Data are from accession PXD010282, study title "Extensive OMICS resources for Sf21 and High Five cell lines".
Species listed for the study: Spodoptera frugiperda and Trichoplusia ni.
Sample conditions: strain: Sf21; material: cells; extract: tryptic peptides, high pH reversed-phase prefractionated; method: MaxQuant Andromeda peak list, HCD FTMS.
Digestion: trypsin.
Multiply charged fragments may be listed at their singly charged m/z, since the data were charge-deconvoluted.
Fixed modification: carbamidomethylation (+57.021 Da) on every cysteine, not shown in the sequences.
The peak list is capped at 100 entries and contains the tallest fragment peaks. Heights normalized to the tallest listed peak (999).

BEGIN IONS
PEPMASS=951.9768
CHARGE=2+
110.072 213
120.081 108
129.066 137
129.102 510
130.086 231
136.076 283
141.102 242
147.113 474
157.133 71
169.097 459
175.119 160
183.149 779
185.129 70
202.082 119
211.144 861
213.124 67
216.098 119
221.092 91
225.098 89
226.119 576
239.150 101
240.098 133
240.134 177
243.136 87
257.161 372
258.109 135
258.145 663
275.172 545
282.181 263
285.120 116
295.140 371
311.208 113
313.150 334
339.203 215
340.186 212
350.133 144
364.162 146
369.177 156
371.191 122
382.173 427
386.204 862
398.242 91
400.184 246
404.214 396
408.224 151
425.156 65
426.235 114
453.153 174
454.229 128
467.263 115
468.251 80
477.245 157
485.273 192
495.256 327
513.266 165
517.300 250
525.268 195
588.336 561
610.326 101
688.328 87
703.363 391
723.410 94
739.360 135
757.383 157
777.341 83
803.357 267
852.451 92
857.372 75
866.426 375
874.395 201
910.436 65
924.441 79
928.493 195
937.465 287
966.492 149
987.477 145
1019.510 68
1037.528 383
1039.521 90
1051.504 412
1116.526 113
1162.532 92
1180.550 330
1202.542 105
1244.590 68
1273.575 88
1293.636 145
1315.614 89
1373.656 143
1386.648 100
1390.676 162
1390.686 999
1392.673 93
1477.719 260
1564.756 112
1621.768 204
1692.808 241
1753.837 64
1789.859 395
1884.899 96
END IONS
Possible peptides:
* LPAGSSPLENAYDAIEQK (0.99)
Formula: C83H131N21O30
Calculated monoisotopic mass: 1901.9371 Da
Error: +1.0 ppm
Backbone bonds with an ion: 17 of 17
Observed mass: 1901.939 Da
Stretches of unproven order: none
Peaks accounted for:
129.066,AG internal
129.102,y1-H2O
130.086,y1-NH3
136.076,imm(Y)
141.102,PA-CO internal
147.113,y1
157.133,AI-CO internal
169.097,PA internal
183.149,a2
185.129,AI internal
211.144,b2
216.098,AGS internal
226.119,PAG internal
240.098,EQ-H2O internal
243.136,LE internal
257.161,y2-H2O
258.109,EQ internal
258.145,y2-NH3
275.172,y2
282.181,b3
311.208,a4
313.150,PAGS internal
339.203,b4
340.186,PLE internal
350.133,AYD internal
371.191,IEQ internal
386.204,y3-H2O
398.242,a5
400.184,PAGSS internal
404.214,y3
408.224,b5-H2O
426.235,b5
454.229,PLEN internal
485.273,a6
495.256,b6-H2O
513.266,b6
517.300,y4
525.268,PLENA internal
588.336,y5
610.326,b7
688.328,PLENAY internal
703.363,y6
723.410,b8
739.360,y13++
852.451,b9
866.426,y7
937.465,y8
966.492,b10
1019.510,b11-H2O
1037.528,b11
1051.504,y9
1162.532,y10-H2O
1180.550,y10
1293.636,y11
1315.614,b13
1373.656,y12-NH3
1386.648,b14
1390.686,y12
1477.719,y13
1564.756,y14
1621.768,y15
1692.808,y16
1789.859,y17